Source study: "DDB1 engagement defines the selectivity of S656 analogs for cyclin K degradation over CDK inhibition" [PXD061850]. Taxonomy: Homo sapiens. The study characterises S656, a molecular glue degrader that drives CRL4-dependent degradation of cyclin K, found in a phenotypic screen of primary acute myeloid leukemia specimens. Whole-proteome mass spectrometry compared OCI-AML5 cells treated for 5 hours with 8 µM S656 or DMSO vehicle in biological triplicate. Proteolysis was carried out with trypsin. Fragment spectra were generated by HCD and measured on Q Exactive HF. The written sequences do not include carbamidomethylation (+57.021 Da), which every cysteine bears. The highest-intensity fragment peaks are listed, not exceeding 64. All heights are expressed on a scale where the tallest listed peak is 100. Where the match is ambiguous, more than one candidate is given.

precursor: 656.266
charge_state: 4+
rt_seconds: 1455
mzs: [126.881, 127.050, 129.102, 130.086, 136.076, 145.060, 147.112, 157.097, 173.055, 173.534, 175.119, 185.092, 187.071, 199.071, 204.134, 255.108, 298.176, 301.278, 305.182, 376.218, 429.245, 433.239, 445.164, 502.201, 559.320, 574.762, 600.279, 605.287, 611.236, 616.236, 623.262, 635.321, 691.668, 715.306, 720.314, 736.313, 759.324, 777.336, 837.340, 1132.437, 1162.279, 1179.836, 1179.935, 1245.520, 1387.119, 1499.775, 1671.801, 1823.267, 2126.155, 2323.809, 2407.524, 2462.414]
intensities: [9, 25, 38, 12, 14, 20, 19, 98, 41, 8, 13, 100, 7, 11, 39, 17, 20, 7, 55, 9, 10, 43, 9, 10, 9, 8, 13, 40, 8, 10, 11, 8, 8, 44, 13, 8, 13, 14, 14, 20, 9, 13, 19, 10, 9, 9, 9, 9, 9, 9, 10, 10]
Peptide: (+26)-SALEDKERDEDDEDGDGDGDGATGK, fairly confident
Bond coverage: 13 of 24
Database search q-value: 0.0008
Residues the ladder does not order: S1-A2, E4-E10, E13-D14, G15-D16, G19-D20
Assignments:
129.102  y1-H2O
130.086  y1-NH3
145.060  internal DG-CO
147.112  y1
157.097  a2
173.055  internal DG
185.092  b2
204.134  y2
298.176  b3
305.182  y3
376.218  y4
433.239  y5
600.279  b10^2+
605.287  y7
715.306  b12^2+
720.314  y8
759.324  y9-H2O
777.336  y9
837.340  b14^2+